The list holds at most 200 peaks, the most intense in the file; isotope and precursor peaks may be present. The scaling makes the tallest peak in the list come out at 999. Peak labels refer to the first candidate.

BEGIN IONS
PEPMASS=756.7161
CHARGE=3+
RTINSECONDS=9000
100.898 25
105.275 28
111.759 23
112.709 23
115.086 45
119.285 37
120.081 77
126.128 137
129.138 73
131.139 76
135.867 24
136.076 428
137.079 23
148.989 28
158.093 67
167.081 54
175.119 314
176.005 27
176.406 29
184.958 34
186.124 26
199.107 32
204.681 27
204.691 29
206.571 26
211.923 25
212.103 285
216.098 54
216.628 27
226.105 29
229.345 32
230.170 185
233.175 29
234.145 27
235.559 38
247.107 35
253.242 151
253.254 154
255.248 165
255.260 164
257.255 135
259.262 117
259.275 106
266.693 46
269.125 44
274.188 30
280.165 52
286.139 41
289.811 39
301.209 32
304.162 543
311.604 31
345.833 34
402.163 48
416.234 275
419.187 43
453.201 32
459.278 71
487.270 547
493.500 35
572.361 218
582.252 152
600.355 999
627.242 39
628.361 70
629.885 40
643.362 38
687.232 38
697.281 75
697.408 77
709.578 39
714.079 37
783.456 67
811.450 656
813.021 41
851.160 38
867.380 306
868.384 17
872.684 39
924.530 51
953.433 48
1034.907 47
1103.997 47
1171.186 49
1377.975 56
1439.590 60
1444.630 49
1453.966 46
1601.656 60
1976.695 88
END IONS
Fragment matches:
600.355	b4
811.450	b6
487.270	b3
304.162	y2
136.076	immonium Y
175.119	y1
867.380	y7
212.103	internal PN
416.234	b2
572.361	a4
230.170	tag ion
582.252	y4
126.128	reporter
697.408	b5
131.139	reporter
697.281	y5
129.138	reporter
459.278	a3
783.456	a6
158.093	y1-NH3
216.098	internal TN
924.530	b7
402.163	y3-NH3
419.187	y3
286.139	internal GLD
301.209	b1
137.079	immonium Y iso1
868.384	y7 iso1
Interpretation: (+229.16)-ADALPNIYTNVGLDYDER
Probability correct: 99%
PTMs: a TMT 6/10/11-plex tag on the N-terminus; Elemental formula: C97[13C]4H155N24[15N]O34; Monoisotopic mass: 2267.1273 Da; Error: -0.4 ppm; Share of listed intensity explained: 65%; Backbone bonds with an ion: 13 of 17; Protein match: Prohibitin (MGAL_10B041228, A0A8B6G5S6); Taxon: Mytilus galloprovincialis; Precursor neutral mass: 2267.126 Da; Stretches of unproven order: Y8-V11, G12-L13

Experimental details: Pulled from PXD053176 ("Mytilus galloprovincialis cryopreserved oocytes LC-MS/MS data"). Sample origin: Mytilus galloprovincialis. The peptides result from digestion with trypsin. Which instrument? LTQ Orbitrap Elite.